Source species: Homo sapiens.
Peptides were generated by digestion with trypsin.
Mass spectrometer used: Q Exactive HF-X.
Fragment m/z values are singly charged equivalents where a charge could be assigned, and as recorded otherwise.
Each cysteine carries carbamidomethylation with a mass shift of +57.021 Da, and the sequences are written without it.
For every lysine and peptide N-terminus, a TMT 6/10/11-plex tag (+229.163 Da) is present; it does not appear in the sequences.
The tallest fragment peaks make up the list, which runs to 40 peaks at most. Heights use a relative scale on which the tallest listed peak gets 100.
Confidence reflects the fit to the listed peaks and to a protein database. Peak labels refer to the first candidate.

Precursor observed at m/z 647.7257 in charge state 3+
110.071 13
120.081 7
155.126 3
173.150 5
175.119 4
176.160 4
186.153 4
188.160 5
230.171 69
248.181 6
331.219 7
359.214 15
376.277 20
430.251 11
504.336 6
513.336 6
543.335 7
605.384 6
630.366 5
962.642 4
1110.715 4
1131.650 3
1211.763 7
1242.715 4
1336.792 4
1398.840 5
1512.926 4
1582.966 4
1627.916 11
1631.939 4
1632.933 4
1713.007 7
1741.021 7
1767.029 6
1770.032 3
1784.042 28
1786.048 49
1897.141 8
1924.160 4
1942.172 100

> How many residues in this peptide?
11 residues long.

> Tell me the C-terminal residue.
K, lysine.

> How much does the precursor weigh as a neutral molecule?
Applying (m/z − 1.00728) × 3 yields 1940.155 Da.

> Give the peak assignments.
F immonium = 120.081; whole tag = 230.171; a(1)+ = 331.219; b(1)+ = 359.214; y(1)+ = 376.277; b(2)+ = 430.251; y(2)+ = 504.336; b(3)+ = 543.335; y(3)+ = 605.384; b(4)+ = 630.366; y(4)+ = 962.642; b(8)+ = 1336.792; y(8)+ = 1398.840; y(10)+ = 1582.966

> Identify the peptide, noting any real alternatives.
EALSTTFKTQK
Probability: 99%

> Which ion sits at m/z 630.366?
The peak at m/z 630.366 comes from b(4)+, that is, the first 4 residues (EALS), charge 1+.

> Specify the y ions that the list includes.
y1, y2, y3, y4, y8 and y10.